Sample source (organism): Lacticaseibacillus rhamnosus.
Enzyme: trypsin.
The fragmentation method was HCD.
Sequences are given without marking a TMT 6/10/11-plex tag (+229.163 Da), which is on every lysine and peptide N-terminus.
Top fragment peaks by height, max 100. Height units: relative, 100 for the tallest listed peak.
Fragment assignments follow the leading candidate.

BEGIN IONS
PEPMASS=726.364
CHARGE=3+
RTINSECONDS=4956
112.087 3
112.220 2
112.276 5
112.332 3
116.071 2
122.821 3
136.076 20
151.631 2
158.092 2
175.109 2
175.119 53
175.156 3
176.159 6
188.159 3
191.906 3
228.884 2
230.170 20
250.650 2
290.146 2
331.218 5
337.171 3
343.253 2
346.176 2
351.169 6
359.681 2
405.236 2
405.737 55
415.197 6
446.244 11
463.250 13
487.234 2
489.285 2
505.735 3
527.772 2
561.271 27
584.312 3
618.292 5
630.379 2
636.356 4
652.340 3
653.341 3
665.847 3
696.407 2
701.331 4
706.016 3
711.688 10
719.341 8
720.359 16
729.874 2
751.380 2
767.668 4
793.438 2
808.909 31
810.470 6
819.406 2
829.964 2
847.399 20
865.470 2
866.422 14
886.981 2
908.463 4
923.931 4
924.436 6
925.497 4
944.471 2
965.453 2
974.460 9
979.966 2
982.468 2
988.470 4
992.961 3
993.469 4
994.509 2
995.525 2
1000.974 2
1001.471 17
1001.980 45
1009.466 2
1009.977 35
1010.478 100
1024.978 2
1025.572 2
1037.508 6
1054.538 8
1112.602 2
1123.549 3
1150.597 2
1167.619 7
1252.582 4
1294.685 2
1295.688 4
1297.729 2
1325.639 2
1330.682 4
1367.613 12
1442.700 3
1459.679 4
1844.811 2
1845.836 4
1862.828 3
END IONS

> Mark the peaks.
112.087 → imm(R-NH3)
136.076 → imm(Y)
158.092 → y1-NH3
175.119 → y1
230.170 → tag ion
290.146 → y2
331.218 → b1
405.737 → y4++
446.244 → b2
463.250 → y5++
527.772 → y6++
561.271 → b3
584.312 → y7++
618.292 → b4
630.379 → y3-NH3
636.356 → internal-DYK
665.847 → y8++
701.331 → b5-H2O
719.341 → b5
720.359 → parent-H2O+++
729.874 → y9++
751.380 → internal-DYKD
793.438 → y4-NH3
808.909 → y11++
810.470 → y4
819.406 → a6
847.399 → b6
866.422 → y12++
908.463 → y5-NH3
923.931 → y13++
924.436 → y13++ iso1
925.497 → y5
944.471 → b12++
993.469 → b13-NH3++
1001.980 → b13++
1037.508 → y6-NH3
1054.538 → y6
1123.549 → b8
1150.597 → y7-NH3
1167.619 → y7
1252.582 → b9
1330.682 → y8
1367.613 → b10

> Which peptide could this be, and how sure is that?
TDDGTQYLEDYKDR
How sure: confident, 99%

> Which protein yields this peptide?
Ribonucleoside-diphosphate reductase (BWR10_07070, A0AAC9LYZ7), residues 112 to 125 (shared; other genes: 2).